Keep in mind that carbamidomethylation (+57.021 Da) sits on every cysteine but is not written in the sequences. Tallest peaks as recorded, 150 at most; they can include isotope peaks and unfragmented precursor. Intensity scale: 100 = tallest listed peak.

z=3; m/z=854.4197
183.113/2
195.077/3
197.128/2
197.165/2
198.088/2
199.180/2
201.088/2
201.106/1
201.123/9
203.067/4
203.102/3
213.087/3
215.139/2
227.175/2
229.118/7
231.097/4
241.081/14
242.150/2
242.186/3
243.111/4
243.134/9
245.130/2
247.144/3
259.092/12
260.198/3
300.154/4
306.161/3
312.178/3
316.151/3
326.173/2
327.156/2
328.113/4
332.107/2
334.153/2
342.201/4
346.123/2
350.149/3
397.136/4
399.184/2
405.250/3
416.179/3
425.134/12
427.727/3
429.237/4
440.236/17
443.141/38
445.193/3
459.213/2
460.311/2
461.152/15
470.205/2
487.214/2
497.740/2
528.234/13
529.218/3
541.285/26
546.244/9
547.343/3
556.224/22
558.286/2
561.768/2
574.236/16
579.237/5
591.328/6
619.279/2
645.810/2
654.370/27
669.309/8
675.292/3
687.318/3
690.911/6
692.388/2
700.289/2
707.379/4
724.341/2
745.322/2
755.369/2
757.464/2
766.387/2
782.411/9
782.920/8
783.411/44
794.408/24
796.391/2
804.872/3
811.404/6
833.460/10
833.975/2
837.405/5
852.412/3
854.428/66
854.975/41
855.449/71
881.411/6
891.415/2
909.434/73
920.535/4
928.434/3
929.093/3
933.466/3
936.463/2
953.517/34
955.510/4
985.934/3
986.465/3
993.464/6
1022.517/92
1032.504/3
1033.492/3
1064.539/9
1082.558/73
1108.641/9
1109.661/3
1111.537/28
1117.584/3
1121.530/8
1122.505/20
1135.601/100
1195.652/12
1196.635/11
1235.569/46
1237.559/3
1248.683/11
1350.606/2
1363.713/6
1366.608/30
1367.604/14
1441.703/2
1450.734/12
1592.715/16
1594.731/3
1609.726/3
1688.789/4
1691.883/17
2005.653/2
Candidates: {"KIYWTDGEQNMIEVAELTGAHR": "99%"}
Chemical formula: C112H173N31O36S
Theoretical neutral mass: 2560.2380 Da
Bonds covered: 15 of 21
Protein: EGF-like domain-containing protein (NEMVEDRAFT_v1g60176, A7RXU8)
Precursor neutral mass: 2560.237 Da
Residues the ladder does not order: K1-I2, T5-E8, G19-A20, H21-R22
Fragment annotation:
y2	312.178
y4	440.236
y5	541.285
y6	654.370
y7	783.411
y8^2	427.727
y9	953.517
y10	1082.558
y11	1195.652
b2	242.186
b3	405.250
b4	591.328
b8	993.464
b9	1121.530
b10	1235.569
b11	1366.608
b13^2	804.872
y7-NH3	766.387
b11-NH3^2	675.292
b15-NH3^2	881.411
internal-EVA	300.154
internal-IEV	342.201
b11 M+1	1367.604

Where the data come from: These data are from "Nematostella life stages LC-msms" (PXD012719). Material from Nematostella vectensis was analysed. Protease: trypsin. Which instrument? Q Exactive. Peaks come from MaxQuant's processed lists, in which most multiply charged fragments are given as 1+.